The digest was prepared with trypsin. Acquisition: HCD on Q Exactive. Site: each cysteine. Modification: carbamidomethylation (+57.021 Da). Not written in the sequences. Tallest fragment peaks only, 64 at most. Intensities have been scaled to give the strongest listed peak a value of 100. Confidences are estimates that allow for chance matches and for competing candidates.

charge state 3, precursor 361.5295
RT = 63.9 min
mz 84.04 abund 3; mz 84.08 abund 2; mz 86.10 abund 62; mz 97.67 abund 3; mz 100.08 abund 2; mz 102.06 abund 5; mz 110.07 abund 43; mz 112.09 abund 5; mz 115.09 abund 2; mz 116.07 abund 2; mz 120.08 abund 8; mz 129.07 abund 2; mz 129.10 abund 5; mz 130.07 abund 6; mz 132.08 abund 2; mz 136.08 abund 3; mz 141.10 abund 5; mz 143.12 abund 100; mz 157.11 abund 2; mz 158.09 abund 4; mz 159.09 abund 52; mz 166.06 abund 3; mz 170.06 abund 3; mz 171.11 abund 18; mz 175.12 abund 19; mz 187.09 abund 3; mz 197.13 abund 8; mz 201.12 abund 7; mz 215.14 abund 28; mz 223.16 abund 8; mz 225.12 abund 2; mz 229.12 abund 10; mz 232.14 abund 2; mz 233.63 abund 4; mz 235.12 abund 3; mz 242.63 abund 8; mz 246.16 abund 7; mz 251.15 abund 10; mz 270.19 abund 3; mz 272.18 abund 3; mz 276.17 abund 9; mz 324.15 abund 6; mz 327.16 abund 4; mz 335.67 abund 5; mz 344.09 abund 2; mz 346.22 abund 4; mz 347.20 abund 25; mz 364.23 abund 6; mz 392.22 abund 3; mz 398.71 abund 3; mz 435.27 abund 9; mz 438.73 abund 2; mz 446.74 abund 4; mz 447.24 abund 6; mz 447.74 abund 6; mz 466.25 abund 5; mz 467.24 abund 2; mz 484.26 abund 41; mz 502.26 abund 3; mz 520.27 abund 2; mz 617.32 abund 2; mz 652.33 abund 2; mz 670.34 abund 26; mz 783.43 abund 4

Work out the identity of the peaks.
ion	m/z
imm(E-H2O)	84.04
imm(L/I)	86.10
imm(E)	102.06
imm(H)	110.07
imm(R-NH3)	112.09
a2	143.12
y1-H2O	157.11
y1-NH3	158.09
imm(W)	159.09
b2	171.11
y1	175.12
int. VE-CO	201.12
int. VE	229.12
y4-H2O(2+)	233.63
y4(2+)	242.63
y2	246.16
int. WH	324.15
y5-NH3(2+)	327.16
y5(2+)	335.67
y3	347.20
y6(2+)	392.22
y7-H2O(2+)	447.74
y4-H2O	466.25
y4-NH3	467.24
y4	484.26
y5-H2O	652.33
y5	670.34
y6	783.43

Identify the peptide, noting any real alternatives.
AVELWHTAR (firm)